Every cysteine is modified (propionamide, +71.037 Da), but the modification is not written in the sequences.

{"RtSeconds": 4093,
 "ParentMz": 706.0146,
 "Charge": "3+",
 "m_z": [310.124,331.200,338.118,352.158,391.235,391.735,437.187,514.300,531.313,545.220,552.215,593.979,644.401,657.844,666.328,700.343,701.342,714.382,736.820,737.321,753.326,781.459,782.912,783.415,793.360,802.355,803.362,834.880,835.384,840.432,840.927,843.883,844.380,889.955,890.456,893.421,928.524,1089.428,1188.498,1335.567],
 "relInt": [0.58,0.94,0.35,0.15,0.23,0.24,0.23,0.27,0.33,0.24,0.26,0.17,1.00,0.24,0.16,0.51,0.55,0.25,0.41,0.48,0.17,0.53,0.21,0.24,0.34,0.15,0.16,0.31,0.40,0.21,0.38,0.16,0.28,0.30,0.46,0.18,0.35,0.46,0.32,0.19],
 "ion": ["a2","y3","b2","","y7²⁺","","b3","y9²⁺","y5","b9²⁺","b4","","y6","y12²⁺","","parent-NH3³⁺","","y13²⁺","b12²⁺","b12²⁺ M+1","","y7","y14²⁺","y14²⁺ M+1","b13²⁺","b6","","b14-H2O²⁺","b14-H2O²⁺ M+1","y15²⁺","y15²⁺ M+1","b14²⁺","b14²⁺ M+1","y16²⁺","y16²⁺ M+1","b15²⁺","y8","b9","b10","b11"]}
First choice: CYVDHLDGDVFHLTVPSK
ID confidence: almost certain
Molecular formula: C95H142N24O29S | Share of listed intensity explained: 88% | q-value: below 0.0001 | Protein match: Versican core protein (VCAN, P13611) | Neutral mass: 2115.022 Da | Specificity: one end was not made by the enzyme | Order not shown by the fragments: C1-Y2, D7-D9, P16-K18

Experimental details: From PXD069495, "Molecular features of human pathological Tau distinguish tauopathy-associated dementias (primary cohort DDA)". Organism of origin: Homo sapiens. Proteolysis: trypsin. MS used: timsTOF Pro.